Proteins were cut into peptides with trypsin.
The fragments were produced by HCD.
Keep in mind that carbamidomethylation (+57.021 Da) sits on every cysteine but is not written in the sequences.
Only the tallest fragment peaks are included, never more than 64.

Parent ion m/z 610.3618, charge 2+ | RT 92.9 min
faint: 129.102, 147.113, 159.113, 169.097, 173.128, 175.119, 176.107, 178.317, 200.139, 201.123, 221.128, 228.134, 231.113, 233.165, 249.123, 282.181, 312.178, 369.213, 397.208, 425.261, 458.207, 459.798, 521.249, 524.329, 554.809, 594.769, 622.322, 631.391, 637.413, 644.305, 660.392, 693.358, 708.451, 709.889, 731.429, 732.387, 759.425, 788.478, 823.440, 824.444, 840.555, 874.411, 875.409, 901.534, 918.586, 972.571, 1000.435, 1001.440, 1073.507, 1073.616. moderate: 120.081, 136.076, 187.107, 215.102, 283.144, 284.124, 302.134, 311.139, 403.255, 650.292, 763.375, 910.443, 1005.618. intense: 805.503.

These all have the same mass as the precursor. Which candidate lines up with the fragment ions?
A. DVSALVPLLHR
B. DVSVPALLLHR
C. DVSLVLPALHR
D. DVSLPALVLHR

Pick D, DVSLPALVLHR.

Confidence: 99%
What each peak is: 169.097 int(PA) | 173.128 int(SL-CO) | 175.119 y1 | 187.107 a2 | 201.123 int(SL) | 215.102 b2 | 282.181 int(LPA) | 284.124 b3-H2O | 302.134 b3 | 312.178 y2 | 369.213 int(SLPA) | 397.208 b4-H2O | 403.255 y7++ | 425.261 y3 | 459.798 y8++ | 524.329 y4 | 631.391 int(PALVLH) | 637.413 y5 | 708.451 y6 | 788.478 y7-NH3 | 805.503 y7 | 918.586 y8 | 1005.618 y9
Further peaks fit a co-eluting peptide: FYFLEMNTR (2+, m/z 610.79): 311.139 b2 | 458.207 b3 | 521.249 y4 | 650.292 y5 | 763.375 y6 | 910.443 y7 | 1073.507 y8